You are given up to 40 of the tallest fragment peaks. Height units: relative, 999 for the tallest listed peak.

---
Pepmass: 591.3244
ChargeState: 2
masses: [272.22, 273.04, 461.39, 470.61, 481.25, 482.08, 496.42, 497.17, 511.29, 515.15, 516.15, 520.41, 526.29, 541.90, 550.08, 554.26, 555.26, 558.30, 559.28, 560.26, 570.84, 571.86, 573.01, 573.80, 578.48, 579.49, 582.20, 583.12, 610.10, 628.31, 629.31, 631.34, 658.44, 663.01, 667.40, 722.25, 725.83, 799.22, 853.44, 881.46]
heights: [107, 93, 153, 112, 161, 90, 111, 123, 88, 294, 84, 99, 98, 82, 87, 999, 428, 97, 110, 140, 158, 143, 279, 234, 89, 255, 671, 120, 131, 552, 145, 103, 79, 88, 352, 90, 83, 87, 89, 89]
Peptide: AAVSWIPGQPR
Confidence: confident, 99%
Modifications: none
Molecular formula: C54H84N16O14
Calculated monoisotopic mass: 1180.6353 Da
Precursor mass error: -0.9 ppm
Share of listed intensity explained: 53%
Cleavages seen: 5 of 10
Matched peaks: y(5) (554.26), p-H2O 2+ (582.20), b(6) (628.31), y(5) 13C (555.26), y(6) (667.40), b(5) (515.15), b(6) 13C (629.31), b(5)-H2O (497.17), y(2) (272.22), y(9) 2+ (520.41), y(7) (853.44), b(5) 13C (516.15)

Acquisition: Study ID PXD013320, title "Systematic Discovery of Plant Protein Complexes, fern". Taxonomy: Ceratopteris richardii. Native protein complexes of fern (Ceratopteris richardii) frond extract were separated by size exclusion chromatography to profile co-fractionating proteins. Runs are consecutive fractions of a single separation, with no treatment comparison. Conditions of this sample: run type: fraction series; material: frond extract; extract: native extract, size exclusion chromatography. Cleavage enzyme: trypsin. The instrument in this experiment was Orbitrap Fusion. MS2 resolution: low (0.5 m/z tolerance).